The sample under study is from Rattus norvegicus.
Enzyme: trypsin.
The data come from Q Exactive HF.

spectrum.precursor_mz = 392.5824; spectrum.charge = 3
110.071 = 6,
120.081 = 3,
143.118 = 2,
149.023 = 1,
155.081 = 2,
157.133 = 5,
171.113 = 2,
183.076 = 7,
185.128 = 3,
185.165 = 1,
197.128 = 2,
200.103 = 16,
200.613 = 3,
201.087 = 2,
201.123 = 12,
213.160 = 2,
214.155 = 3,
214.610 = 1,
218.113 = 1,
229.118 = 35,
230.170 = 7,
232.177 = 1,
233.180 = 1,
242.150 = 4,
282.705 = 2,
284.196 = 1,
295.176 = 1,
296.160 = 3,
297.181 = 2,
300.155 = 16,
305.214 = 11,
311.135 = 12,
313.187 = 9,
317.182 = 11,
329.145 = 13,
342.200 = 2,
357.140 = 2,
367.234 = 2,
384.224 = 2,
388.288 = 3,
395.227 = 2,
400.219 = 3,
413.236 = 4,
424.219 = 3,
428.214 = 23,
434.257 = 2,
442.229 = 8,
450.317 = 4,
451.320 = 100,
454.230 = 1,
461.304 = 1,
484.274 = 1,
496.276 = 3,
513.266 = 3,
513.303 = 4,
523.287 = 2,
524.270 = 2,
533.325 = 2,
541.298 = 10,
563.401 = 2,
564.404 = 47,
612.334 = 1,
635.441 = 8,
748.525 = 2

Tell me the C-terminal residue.
Residue: lysine (K).

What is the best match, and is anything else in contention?
#1 VEAQLALK[TMTpro] (0.99)

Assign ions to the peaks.
451.320  y1
564.404  y2
282.705  y2++
635.441  y3
748.525  y4
229.118  b2
300.155  b3
428.214  b4
541.298  b5
612.334  b6
523.287  b5-H2O
524.270  b5-NH3
201.123  a2
400.219  a4
513.303  a5
157.133  internal LA-CO
183.076  internal EA-H2O
185.128  internal LA
200.103  internal AQ
201.087  internal EA
214.155  internal QL-CO
242.150  internal QL
311.135  internal EAQ-H2O
313.187  internal AQL
329.145  internal EAQ
384.224  internal AQLA
442.229  internal EAQL
305.214  cleaved tag